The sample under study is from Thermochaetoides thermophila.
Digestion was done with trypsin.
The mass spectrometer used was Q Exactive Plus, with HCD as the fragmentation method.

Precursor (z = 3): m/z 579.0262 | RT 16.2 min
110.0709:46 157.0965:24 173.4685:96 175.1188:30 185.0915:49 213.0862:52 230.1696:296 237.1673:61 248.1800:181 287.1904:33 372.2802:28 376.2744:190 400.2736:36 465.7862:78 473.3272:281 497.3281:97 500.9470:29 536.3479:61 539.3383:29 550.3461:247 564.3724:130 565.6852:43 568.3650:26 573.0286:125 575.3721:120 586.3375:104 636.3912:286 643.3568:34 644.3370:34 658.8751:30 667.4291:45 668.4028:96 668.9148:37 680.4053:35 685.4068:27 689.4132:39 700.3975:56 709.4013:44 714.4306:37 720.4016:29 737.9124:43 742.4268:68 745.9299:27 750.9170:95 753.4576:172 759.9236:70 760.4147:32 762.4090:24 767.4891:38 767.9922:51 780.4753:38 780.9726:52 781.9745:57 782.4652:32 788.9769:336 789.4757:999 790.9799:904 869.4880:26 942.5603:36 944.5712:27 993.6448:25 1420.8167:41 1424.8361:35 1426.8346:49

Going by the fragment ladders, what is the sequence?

The 3+ precursor ion, m/z 579.0262, has neutral mass 1734.057 Da.

y series from the C-terminal end, starting value H2O + H+ (19.018):
y1 376.2744: +357.2566 = K(+229.16)
y2 539.3383: +163.0639 = Y
y3 636.3912: +97.0529 = P
y4 993.6448: +357.2536 = K(+229.16)
Step from the final y ion to the whole peptide (MH+): 741.42 = a gap that this step does not resolve

Reading from the N-terminal end, the b series starts at a proton (1.007):
b1 287.1904: +286.1831 = G with the terminal +229.16
b2 400.2736: +113.0832 = L/I
b 586.3375: +186.0639 = possibly W, or A + D, or E + G
b 643.3568: +57.0193 = G
b 742.4268: +99.0700 = V

Result: (+229.16)-GL(186.0639 Da)GVK(+229.16)PYK(+229.16), incomplete where a mass is shown. Each L may be isoleucine.

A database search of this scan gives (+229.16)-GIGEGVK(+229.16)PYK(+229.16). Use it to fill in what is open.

GE weighs 186.064, for the gap of 186.0639.
The whole peptide comes to 1734.065 Da, against 1734.057 measured.

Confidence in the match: confident
Fragment assignments: 230.1696 cleaved tag, 636.3912 y(3), 550.3461 b(7)++, 376.2744 y(1), 573.0286 precursor-H2O+++, 575.3721 y(6)++, 586.3375 b(4), 497.3281 y(4)++, 668.4028 y(8)++, 742.4268 b(6), 714.4306 a(6), 400.2736 b(2), 680.4053 b(9)++, 643.3568 b(5), 287.1904 b(1), 539.3383 y(2), 372.2802 a(2), 993.6448 y(4)